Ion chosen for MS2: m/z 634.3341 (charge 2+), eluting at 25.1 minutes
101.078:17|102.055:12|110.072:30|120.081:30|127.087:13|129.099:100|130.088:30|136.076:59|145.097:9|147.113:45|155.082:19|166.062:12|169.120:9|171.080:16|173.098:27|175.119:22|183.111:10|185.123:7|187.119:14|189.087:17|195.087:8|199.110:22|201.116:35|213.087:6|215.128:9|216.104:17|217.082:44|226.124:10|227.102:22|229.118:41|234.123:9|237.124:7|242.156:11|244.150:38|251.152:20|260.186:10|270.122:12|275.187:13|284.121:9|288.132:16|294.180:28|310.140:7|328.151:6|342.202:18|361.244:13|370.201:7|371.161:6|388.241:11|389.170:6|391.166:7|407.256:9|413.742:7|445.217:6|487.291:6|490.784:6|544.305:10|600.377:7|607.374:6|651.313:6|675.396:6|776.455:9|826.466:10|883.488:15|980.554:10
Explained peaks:
- 102.06: E immonium
- 175.12: y1
- 189.09: a2
- 217.08: b2
- 413.74: y7^2
- 487.29: y4
- 490.78: y9^2
- 600.38: y5
- 826.47: y7
- 883.49: y8
- 980.55: y9
Ranking:
1. TDAPGPELQALR (90%)
Modifications: none | Backbone bonds with an ion: 7 of 11 | Source protein: Nuclear mitotic apparatus protein 1 (Numa1, E9Q7G0) | Position in protein: 1111-1122 | Order not fixed by the main ion series: T1-D2, P6-E7, Q9-L11

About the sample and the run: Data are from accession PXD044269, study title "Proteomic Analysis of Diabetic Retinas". The biological material was derived from Mus musculus. The sample: strain: C57BL/6J; material: retina; extract: global proteome (no glycan enrichment). Enzyme: trypsin. Mass spectrometer: LTQ Orbitrap Velos.